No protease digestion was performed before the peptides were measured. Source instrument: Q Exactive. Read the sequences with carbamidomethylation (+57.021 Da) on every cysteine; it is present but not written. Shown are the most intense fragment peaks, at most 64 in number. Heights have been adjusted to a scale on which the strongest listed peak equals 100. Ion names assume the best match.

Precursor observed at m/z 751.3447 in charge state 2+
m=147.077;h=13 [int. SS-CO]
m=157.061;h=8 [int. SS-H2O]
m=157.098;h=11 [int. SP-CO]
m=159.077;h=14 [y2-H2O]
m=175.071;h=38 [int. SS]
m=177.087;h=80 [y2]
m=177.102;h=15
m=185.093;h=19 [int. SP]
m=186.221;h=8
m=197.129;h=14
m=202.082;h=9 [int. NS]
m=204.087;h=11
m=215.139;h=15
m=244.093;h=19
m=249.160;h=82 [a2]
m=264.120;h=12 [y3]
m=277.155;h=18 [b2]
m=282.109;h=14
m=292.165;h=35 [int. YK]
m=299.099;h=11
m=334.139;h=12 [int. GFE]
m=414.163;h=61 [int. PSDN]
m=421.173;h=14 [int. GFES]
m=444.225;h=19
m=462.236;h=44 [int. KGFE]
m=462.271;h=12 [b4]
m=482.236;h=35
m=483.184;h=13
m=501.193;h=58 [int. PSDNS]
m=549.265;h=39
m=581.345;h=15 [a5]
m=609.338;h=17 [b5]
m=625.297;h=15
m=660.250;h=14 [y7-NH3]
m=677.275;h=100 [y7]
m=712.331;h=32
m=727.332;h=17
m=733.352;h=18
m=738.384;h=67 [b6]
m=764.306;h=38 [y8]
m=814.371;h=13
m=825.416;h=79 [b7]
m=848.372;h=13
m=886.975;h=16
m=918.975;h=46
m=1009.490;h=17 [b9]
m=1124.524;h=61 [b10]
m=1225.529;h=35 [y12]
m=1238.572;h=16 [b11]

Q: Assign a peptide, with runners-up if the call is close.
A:
1. IYKGFESPSDNSSA	firm

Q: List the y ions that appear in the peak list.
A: y2, y3, y7, y8 and y12.